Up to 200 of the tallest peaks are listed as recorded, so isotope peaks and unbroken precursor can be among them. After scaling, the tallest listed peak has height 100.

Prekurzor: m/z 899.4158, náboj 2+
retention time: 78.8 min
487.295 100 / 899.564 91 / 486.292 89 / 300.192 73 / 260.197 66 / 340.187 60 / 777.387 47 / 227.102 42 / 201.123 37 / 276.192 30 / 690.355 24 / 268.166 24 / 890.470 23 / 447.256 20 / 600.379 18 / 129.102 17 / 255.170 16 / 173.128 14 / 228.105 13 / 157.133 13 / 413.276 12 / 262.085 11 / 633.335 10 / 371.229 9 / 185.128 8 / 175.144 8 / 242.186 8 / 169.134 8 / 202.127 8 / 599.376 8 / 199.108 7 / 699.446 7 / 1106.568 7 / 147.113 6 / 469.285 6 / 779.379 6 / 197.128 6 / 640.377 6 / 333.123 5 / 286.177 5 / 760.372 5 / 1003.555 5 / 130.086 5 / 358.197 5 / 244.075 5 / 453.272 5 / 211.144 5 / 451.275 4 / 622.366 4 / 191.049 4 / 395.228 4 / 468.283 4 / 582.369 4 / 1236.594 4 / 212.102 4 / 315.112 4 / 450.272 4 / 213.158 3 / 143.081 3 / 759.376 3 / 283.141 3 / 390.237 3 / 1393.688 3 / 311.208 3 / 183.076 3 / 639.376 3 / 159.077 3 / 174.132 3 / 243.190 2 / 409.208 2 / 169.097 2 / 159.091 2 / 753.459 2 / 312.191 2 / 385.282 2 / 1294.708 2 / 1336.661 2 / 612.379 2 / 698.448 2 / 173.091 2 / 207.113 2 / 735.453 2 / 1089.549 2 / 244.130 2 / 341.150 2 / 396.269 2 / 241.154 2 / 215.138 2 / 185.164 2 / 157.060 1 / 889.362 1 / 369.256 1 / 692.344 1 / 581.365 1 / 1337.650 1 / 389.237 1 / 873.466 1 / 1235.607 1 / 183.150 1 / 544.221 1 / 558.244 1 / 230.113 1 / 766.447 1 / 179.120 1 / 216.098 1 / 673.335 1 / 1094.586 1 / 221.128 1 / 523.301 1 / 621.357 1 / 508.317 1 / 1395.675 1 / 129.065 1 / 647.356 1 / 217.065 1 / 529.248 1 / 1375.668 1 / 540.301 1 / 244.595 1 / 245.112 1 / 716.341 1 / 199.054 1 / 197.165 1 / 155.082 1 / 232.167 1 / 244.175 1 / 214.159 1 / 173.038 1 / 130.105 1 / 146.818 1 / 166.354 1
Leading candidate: LVSIEGENGEM[Oxidation]M[Oxidation]DTIK [0.90]
Formula: C73H124N18O30S2; Share of listed intensity explained: 17%; Cleavages seen: 5 of 15; Organism: Priestia megaterium; Residues the ladder does not order: L1-V2, E5-T14
Labelled peaks: b3 (300.192), y2 (260.197), y1-H2O (129.102), b4 (413.276), y2-H2O (242.186), y1 (147.113), y1-NH3 (130.086), b2 (213.158), y2-H2O+i (243.190), a4 (385.282), a2 (185.164), b2+i (214.159), y1-H2O+i (130.105)

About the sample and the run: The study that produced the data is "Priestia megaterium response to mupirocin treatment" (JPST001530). Species sampled: Priestia megaterium NBRC 15308 = ATCC 14581. Sample details: strain: NBRC 15308 (ATCC 14581). Proteins were cut into peptides with trypsin. The instrument was Q Exactive.